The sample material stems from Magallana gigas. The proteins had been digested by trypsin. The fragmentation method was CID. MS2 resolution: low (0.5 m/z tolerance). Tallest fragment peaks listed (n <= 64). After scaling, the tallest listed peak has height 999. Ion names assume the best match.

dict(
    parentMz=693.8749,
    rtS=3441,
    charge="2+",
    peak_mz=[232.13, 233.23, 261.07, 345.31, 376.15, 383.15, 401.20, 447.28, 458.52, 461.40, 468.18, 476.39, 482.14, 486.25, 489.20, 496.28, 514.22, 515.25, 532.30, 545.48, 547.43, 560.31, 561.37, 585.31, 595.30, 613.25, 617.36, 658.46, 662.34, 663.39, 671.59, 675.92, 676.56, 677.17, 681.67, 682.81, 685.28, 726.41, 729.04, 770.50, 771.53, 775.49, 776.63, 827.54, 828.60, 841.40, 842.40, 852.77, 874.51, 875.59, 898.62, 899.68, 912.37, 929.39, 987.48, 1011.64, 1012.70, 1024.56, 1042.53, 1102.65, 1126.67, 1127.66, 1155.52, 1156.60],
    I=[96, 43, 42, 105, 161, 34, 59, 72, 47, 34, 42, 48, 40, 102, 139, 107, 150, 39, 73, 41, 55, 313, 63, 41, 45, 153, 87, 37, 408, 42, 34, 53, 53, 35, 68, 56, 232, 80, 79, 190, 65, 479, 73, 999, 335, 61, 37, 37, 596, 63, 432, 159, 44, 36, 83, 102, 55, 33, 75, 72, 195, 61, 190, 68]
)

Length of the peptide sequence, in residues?
Peptide length = 13 residues.

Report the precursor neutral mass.
The value is 1385.735 Da, the product of (m/z − 1.00728) and 2.

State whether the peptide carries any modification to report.
Yes, specifically oxidation on M1.

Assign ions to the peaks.
232.13 [y2], 345.31 [y3], 545.48 [y5], 770.50 [y7], 827.54 [y8], 898.62 [y9], 1011.64 [y10], 1126.67 [y11], 261.07 [b2], 376.15 [b3], 489.20 [b4], 560.31 [b5], 617.36 [b6], 929.39 [b9], 1042.53 [b10], 1155.52 [b11], 912.37 [b9-NH3], 1024.56 [b10-H2O], 532.30 [a5], 561.37 [b5 iso1], 771.53 [y7 iso1], 828.60 [y8 iso1], 899.68 [y9 iso1], 1012.70 [y10 iso1], 1156.60 [b11 iso1]

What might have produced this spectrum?
M(ox)IDLAGPQSIIGR 99%

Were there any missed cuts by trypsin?
No site was missed.

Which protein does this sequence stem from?
Superoxide dismutase [Cu-Zn] (CGI_10017958, K1QDI4), residues 106 to 118; number of other genes with the same peptide: 5.